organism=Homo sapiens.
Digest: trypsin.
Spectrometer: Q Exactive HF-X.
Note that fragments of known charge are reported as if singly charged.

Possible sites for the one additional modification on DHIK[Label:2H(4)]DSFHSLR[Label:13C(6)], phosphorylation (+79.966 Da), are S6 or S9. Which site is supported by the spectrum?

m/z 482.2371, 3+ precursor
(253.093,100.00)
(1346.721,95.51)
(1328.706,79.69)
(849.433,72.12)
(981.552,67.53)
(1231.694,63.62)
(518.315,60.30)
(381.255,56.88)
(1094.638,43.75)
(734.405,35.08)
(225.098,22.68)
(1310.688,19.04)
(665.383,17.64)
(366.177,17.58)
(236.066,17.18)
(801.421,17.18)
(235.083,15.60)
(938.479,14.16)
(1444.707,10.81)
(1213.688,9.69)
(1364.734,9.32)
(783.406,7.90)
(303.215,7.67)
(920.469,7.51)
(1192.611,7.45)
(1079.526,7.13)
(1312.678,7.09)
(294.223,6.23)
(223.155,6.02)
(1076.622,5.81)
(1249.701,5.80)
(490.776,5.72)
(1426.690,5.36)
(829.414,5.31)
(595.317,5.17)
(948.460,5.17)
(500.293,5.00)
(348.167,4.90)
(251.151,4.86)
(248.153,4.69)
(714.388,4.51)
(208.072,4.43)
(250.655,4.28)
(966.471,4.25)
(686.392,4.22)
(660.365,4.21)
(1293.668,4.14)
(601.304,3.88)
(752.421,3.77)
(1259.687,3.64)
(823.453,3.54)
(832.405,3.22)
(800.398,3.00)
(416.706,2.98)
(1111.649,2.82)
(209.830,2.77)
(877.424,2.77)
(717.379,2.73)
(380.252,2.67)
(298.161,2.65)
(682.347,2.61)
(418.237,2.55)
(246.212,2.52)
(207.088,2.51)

The answer is S6, corresponding to DHIK[Label:2H(4)]DS[Phospho]FHSLR[Label:13C(6)]. A modification at S6 accounts for y3 at 381.255, y4 at 518.315 and y5 at 665.383, whereas one at S9 does not.

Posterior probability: 99%
Peak labels:
mz,ion
294.223,y2
381.255,y3
518.315,y4
665.383,y5
1079.526,y8
1192.611,y9
253.093,b2
366.177,b3
250.655,y4-18^2
251.151,y4-17^2
734.405,y6-98
849.433,y7-98
981.552,y8-98
1094.638,y9-98
1231.694,y10-98
235.083,b2-18
348.167,b3-18
595.317,b5-18
298.161,b5-18^2
682.347,b6-98
829.414,b7-98
966.471,b8-98
225.098,a2
1444.707,precursor
246.212,int IK[Label:2H(4)]
248.153,int K[Label:2H(4)]D